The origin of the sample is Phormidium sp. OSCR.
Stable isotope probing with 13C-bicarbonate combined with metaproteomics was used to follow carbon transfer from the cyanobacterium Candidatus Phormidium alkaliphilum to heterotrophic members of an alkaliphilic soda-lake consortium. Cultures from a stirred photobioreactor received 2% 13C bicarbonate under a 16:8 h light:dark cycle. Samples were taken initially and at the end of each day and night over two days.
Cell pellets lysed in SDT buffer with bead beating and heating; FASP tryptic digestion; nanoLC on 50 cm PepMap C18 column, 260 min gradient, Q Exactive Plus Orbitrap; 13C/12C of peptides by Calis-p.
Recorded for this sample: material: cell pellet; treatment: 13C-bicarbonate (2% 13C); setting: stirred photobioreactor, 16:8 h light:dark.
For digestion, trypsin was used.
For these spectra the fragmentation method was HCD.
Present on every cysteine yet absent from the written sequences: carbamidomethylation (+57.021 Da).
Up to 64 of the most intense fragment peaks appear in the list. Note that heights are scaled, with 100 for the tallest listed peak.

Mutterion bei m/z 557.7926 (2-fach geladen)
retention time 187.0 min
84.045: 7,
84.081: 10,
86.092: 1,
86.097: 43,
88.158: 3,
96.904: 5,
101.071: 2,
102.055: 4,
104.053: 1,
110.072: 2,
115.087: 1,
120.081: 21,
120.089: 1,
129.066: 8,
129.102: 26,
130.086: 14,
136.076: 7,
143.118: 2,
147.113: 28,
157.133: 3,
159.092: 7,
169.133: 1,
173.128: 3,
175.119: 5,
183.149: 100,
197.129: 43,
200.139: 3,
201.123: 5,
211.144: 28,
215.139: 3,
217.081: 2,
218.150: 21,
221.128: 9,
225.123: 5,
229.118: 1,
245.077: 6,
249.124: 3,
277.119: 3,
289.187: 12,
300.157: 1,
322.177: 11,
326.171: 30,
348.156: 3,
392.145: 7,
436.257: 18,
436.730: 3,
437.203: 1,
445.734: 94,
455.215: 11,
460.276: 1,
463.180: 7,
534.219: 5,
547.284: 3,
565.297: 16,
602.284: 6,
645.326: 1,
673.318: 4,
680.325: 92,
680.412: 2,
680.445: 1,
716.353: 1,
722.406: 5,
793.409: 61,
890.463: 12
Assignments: 147.113: y(1), 218.150: y(2), 289.187: y(3), 436.257: y(4), 565.297: y(5), 680.325: y(6), 793.409: y(7), 890.463: y(8), 445.734: y(8)(2+), 225.123: b(2), 322.177: b(3), 129.102: y(1)-H2O, 130.086: y(1)-NH3, 200.139: y(2)-H2O, 201.123: y(2)-NH3, 547.284: y(5)-H2O, 436.730: y(8)-H2O(2+), 84.045: a(1), 197.129: a(2), 183.149: int(IP-CO), 211.144: int(IP), 217.081: int(DE-CO), 229.118: int(LD), 245.077: int(DE), 249.124: int(EF-CO), 277.119: int(EF), 326.171: int(PLD), 348.156: int(EFA), 392.145: int(DEF), 455.215: int(PLDE), 463.180: int(DEFA), 602.284: int(PLDEF), 673.318: int(PLDEFA), 84.081: imm K-NH3, 86.097: imm L/I, 101.071: imm Q, 102.055: imm E, 120.081: imm F
Plausible peptides: {"[Gln->pyro-Glu]-QIPLDEFAAK": "99%"}
Chemical formula: C52H79N11O16 | Precursor error: +0.0 ppm | Share of listed intensity explained: 90% | Backbone bonds with an ion: 8 of 9 | Neutral mass: 1113.571 Da